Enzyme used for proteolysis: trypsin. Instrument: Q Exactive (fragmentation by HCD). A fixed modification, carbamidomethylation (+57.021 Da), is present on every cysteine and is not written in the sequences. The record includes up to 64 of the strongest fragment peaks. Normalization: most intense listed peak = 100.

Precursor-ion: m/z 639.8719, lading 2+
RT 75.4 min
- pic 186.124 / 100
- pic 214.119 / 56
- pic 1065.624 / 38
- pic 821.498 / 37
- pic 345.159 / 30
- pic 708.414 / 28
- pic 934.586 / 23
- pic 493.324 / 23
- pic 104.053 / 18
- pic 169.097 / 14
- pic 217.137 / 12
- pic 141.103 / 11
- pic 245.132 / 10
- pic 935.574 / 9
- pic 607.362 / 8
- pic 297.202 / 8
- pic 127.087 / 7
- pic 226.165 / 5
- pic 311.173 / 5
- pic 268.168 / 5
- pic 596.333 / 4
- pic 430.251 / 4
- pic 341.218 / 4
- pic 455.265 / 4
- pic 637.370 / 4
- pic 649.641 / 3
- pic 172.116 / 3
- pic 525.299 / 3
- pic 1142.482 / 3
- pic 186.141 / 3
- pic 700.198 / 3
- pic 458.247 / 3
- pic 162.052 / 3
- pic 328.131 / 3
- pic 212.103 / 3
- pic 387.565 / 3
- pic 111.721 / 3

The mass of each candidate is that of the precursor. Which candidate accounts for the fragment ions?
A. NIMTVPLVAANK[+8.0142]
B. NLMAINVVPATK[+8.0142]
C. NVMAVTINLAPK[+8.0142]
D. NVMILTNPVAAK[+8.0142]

D fits best.

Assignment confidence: 99%
Fragment ions: 226.165: y2; 297.202: y3; 493.324: y5; 607.362: y6; 708.414: y7; 821.498: y8; 934.586: y9; 1065.624: y10; 214.119: b2; 345.159: b3; 458.247: b4; 328.131: b3-NH3; 186.124: a2; 430.251: a4; 212.103: internal-NP; 217.137: internal-MI-CO; 245.132: internal-MI; 268.168: internal-PVA; 311.173: internal-NPV; 104.053: imm(M)